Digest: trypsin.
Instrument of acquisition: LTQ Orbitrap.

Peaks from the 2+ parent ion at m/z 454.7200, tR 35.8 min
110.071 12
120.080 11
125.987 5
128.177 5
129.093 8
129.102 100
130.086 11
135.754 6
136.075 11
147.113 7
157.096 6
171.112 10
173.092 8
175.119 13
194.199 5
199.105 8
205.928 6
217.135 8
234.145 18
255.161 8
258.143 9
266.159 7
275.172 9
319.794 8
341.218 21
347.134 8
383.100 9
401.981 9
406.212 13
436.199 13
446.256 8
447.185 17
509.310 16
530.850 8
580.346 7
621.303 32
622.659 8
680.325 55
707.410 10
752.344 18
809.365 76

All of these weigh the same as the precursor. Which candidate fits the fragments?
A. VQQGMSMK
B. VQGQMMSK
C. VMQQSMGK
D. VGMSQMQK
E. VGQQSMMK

(D)

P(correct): 99%
Peak identities:
- a2, 129.102
- y7, 809.365
- y5, 621.303
- y6, 752.344
- y3, 406.212
- y1-NH3, 130.086
- y2, 275.172
- y2-NH3, 258.143
- y1, 147.113
- b2, 157.096